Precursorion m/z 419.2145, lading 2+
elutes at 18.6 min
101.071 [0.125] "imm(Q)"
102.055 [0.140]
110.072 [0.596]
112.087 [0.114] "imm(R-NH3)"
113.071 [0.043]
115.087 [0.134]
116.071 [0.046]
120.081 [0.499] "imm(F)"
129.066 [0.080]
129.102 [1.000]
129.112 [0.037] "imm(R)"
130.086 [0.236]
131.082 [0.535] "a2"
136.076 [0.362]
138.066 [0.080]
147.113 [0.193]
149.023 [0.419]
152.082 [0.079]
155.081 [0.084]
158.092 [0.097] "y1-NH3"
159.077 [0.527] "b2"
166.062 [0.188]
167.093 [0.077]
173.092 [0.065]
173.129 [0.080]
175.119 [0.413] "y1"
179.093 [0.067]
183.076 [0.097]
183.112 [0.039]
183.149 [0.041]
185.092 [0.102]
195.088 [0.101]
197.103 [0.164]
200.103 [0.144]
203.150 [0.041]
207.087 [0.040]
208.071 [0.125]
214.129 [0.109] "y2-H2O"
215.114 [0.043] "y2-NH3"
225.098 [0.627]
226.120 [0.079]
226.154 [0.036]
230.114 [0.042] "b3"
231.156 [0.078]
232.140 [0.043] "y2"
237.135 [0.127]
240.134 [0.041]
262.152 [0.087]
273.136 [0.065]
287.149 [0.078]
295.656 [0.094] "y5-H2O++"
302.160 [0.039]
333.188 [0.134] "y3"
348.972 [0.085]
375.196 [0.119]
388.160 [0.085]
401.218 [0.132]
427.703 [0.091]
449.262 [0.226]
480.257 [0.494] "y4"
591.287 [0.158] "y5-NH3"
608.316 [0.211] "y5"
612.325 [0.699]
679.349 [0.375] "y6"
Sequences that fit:
* SAAQFTGR (prob. 0.99)
Formula: C35H56N12O12
Mass error: +0.5 ppm
Cleavages seen: 6 of 7
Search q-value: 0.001
Stretches of unproven order: S1-A2

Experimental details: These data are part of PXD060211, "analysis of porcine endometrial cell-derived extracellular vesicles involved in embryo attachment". The sample material stems from Sus scrofa domesticus. Conditions of this sample: strain: primary endometrial cells; material: extracellular vesicles from cell culture medium; medium: DMEM without fetal bovine serum. The protein sample was treated with trypsin for digestion. Instrument of acquisition: Q Exactive.